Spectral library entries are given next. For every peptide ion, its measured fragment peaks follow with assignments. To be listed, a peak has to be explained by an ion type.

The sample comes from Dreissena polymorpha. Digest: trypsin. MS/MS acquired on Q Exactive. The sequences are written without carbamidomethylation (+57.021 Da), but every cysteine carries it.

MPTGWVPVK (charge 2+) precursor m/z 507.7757
- (72.081 | 18) [imm(V)]
- (74.061 | 5) [imm(T)]
- (84.081 | 24) [imm(K-NH3)]
- (104.053 | 90) [imm(M)]
- (129.102 | 35) [y1-H2O]
- (130.086 | 23) [y1-NH3]
- (147.113 | 46) [y1]
- (159.091 | 12) [imm(W)]
- (201.105 | 13) [a2]
- (229.099 | 6) [b2]
- (238.119 | 2) [internal PTG-H2O]
- (246.182 | 8) [y2]
- (256.129 | 5) [internal PTG]
- (325.223 | 2) [y3-H2O]
- (330.149 | 6) [b3]
- (343.233 | 100) [y3]
- (345.155 | 13) [internal TGW]
- (433.250 | 2) [y8-H2O++]
- (442.255 | 19) [y8++]
- (442.306 | 7) [y4]
- (444.221 | 2) [internal TGWV]
- (541.276 | 20) [internal PTGWV]
- (545.251 | 2) [a5]
- (573.249 | 2) [b5]
- (628.383 | 4) [y5]
- (654.314 | 2) [b6-H2O]
- (672.319 | 8) [b6]
- (685.402 | 28) [y6]
- (786.447 | 42) [y7]
- (883.505 | 19) [y8]
ID confidence: very high, 99%

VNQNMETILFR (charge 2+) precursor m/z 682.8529
- (101.071 | 41) [imm(Q)]
- (102.055 | 20) [imm(E)]
- (104.053 | 14) [imm(M)]
- (120.081 | 96) [imm(F)]
- (158.093 | 14) [y1-NH3]
- (175.119 | 100) [y1]
- (186.124 | 14) [a2]
- (197.092 | 18) [b2-NH3]
- (214.118 | 48) [b2]
- (322.186 | 40) [y2]
- (325.150 | 11) [b3-NH3]
- (342.178 | 16) [b3]
- (435.271 | 51) [y3]
- (548.356 | 31) [y4]
- (567.292 | 28) [y9-H2O++]
- (649.404 | 69) [y5]
- (778.445 | 81) [y6]
- (891.471 | 11) [y7-H2O]
- (909.486 | 66) [y7]
- (1023.529 | 84) [y8]
- (1134.561 | 26) [y9-NH3]
- (1151.586 | 35) [y9]
ID confidence: very high, 99%

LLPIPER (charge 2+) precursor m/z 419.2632
- (70.066 | 45) [imm(P)]
- (86.097 | 96) [imm(L/I)]
- (112.088 | 2) [imm(R-NH3)]
- (158.092 | 1) [y1-NH3]
- (175.119 | 25) [y1]
- (183.149 | 73) [internal LP-CO]
- (199.180 | 59) [a2]
- (211.144 | 21) [internal LP]
- (227.102 | 4) [internal PE]
- (227.174 | 10) [b2]
- (304.163 | 1) [y2]
- (306.179 | 11) [y5++]
- (383.202 | 4) [y3-H2O]
- (384.187 | 14) [y3-NH3]
- (401.214 | 100) [y3]
- (514.299 | 8) [y4]
- (611.351 | 67) [y5]
ID confidence: very high, 99%

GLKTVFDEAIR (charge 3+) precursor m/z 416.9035
- (102.055 | 8) [imm(E)]
- (112.087 | 6) [imm(R-NH3)]
- (120.081 | 100) [imm(F)]
- (143.118 | 29) [a2]
- (157.133 | 16) [internal AI-CO]
- (158.093 | 9) [y1-NH3]
- (171.113 | 7) [b2]
- (173.129 | 6) [internal TV-CO]
- (175.119 | 52) [y1]
- (183.112 | 3) [internal TV-H2O]
- (185.128 | 6) [internal AI]
- (201.123 | 2) [internal TV]
- (217.080 | 2) [internal DE-CO]
- (242.185 | 2) [internal LK]
- (245.077 | 7) [internal DE]
- (263.102 | 3) [internal FD]
- (271.177 | 6) [y2-NH3]
- (281.198 | 2) [b3-H2O]
- (288.203 | 16) [y2]
- (299.208 | 1) [b3]
- (316.113 | 5) [internal DEA]
- (329.217 | 2) [internal KTV]
- (342.214 | 2) [y3-NH3]
- (359.241 | 30) [y3]
- (382.246 | 5) [b4-H2O]
- (400.256 | 3) [b4]
- (470.275 | 10) [y4-H2O]
- (481.313 | 11) [b5-H2O]
- (488.282 | 27) [y4]
- (499.325 | 10) [b5]
- (585.302 | 5) [y5-H2O]
- (603.309 | 29) [y5]
- (750.376 | 5) [y6]
- (950.493 | 5) [y8]
ID confidence: very high, 99%

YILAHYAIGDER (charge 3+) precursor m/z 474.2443
- (110.072 | 40) [imm(H)]
- (136.076 | 100) [imm(Y)]
- (143.118 | 5) [internal IG-CO]
- (158.093 | 2) [y1-NH3]
- (171.113 | 4) [internal IG]
- (175.119 | 19) [y1]
- (209.104 | 7) [internal AH]
- (249.160 | 24) [a2]
- (273.135 | 6) [internal HY-CO]
- (277.156 | 3) [b2]
- (287.135 | 1) [y2-NH3]
- (301.129 | 6) [internal HY]
- (304.161 | 34) [y2]
- (322.187 | 11) [internal LAH]
- (372.166 | 3) [internal AHY]
- (476.213 | 6) [y4]
- (480.730 | 6) [y8++]
- (485.249 | 3) [internal LAHY]
- (516.251 | 4) [y9++]
- (589.294 | 9) [y5]
- (598.329 | 1) [b5]
- (660.331 | 16) [y6]
- (823.395 | 24) [y7]
- (960.456 | 1) [y8]
- (1031.502 | 1) [y9]
ID confidence: very high, 99%